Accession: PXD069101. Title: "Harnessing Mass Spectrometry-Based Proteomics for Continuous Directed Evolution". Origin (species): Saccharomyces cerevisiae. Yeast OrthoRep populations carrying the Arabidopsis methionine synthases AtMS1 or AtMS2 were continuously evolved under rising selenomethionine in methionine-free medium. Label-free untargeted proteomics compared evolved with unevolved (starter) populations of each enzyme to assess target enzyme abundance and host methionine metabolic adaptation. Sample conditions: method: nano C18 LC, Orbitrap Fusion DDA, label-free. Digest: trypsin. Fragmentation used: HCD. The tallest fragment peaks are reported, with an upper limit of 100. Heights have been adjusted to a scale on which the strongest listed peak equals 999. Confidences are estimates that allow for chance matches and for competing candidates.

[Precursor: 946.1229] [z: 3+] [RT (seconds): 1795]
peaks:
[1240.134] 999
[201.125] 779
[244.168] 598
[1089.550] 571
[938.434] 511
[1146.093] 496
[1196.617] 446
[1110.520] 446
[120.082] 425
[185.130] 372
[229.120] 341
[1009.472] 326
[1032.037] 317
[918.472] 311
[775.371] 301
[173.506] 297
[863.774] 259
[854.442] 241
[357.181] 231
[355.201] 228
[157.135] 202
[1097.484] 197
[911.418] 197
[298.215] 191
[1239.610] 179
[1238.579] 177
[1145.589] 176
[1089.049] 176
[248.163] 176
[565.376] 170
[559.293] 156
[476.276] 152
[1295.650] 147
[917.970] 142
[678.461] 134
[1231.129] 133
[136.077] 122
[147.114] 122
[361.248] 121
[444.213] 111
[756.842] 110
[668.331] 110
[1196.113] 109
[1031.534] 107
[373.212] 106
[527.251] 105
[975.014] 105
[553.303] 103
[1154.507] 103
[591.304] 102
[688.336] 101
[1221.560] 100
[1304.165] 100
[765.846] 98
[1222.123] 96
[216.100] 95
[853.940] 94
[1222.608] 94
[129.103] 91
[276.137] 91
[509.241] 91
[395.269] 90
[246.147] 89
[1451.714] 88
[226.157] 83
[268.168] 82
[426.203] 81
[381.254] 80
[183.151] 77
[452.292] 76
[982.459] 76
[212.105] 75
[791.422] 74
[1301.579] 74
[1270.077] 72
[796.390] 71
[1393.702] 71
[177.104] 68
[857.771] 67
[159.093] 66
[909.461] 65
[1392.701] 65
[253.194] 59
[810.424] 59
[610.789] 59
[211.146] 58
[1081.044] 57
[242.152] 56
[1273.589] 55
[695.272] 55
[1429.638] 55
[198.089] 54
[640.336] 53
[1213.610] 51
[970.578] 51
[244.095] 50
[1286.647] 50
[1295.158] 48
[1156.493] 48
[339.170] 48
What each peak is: 120.082 (immonium F); 129.103 (y1-18); 136.077 (immonium Y); 147.114 (y1); 157.135 (a2); 159.093 (immonium W); 185.130 (b2); 226.157 (y2-18); 244.095 (int ADG); 244.168 (y2); 268.168 (int PLG); 298.215 (b3); 355.201 (y3-18); 373.212 (y3); 381.254 (int IPLG); 395.269 (b4); 553.303 (int PLGLGD); 559.293 (y4); 565.376 (b6); 610.789 (y10-18^2); 678.461 (b7); 688.336 (y5); 775.371 (y6); 938.434 (y7); 1009.472 (y8); 1110.520 (y9); 1156.493 (y21-17^2); 1221.560 (y22^2); 1238.579 (y10); 1270.077 (y23^2); 1451.714 (b15)
Plausible peptides: {"ALIPLGLGDDQDADGFQTAYSEWEPK": "99%"}
Mods: none | Theoretical neutral mass: 2835.3239 Da | Precursor mass error: +8.1 ppm | Cleavages seen: 16 of 25 | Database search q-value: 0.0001 | Protein match: Sulfite reductase [NADPH] subunit beta (MET5, P47169) | Protein positions: 804-829 | Measured neutral mass: 2835.347 Da